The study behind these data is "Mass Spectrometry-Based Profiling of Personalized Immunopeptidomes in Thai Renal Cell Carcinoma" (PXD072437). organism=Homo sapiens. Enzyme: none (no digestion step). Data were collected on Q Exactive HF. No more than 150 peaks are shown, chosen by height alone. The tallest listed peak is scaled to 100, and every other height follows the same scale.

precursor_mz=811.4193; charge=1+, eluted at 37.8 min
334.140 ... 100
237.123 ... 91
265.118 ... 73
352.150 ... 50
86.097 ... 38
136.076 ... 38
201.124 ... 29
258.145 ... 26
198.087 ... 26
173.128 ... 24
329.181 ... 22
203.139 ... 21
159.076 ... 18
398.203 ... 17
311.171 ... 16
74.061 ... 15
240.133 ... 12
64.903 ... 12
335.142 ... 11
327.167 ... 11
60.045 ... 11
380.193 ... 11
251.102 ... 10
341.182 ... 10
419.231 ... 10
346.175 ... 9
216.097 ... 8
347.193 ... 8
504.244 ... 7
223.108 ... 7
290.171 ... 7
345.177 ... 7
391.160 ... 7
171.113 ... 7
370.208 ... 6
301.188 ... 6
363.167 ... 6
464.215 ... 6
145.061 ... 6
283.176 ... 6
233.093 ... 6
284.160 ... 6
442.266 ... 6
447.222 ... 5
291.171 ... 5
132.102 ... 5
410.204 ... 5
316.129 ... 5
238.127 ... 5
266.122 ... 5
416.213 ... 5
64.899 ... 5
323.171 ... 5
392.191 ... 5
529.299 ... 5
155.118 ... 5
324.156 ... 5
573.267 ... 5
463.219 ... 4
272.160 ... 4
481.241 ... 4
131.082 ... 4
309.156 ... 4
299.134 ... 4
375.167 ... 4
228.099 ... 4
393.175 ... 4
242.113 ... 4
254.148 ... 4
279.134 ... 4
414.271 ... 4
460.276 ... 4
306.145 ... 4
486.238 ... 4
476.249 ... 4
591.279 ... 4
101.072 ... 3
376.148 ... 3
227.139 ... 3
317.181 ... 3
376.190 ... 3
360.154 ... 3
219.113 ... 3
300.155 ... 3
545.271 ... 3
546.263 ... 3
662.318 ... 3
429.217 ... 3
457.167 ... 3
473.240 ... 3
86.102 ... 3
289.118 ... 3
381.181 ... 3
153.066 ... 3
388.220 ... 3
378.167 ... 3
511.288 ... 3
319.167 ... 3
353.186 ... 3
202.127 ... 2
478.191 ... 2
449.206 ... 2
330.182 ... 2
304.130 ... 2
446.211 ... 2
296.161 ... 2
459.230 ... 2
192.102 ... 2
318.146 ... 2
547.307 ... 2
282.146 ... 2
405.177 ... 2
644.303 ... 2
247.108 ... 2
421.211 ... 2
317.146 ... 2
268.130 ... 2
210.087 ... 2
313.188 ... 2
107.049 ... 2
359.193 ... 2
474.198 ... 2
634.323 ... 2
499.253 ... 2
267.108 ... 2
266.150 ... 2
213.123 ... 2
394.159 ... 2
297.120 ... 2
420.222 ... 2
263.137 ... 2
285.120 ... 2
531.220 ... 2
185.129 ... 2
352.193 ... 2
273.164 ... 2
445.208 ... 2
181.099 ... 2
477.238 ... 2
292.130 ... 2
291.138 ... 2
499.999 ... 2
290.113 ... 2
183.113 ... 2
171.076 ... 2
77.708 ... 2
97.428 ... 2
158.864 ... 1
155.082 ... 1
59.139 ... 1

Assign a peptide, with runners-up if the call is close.
1) TYSLGSAL - secure

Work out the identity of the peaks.
60.045 [Imm-S]; 74.061 [a(1)]; 86.097 [Imm-L/I]; 132.102 [y(1)]; 136.076 [Imm-Y]; 185.129 [y(2)-H2O]; 198.087 [internal GSA-H2O]; 203.139 [y(2)]; 216.097 [internal GSA]; 237.123 [a(2)]; 238.127 [a(2) M+1]; 240.133 [internal SLG-H2O]; 258.145 [internal SLG]; 265.118 [b(2)]; 266.122 [b(2) M+1]; 272.160 [y(3)-H2O]; 273.164 [y(3)-H2O M+1]; 290.171 [y(3)]; 324.156 [a(3)]; 329.181 [y(4)-H2O]; 330.182 [y(4)-H2O M+1]; 345.177 [internal SLGS]; 347.193 [y(4)]; 352.150 [b(3)]; 421.211 [internal YSLG]; 442.266 [y(5)-H2O]; 447.222 [b(4)-H2O]; 460.276 [y(5)]; 504.244 [b(5)-H2O]; 529.299 [y(6)-H2O]; 547.307 [y(6)]; 591.279 [b(6)-H2O]; 662.318 [b(7)-H2O]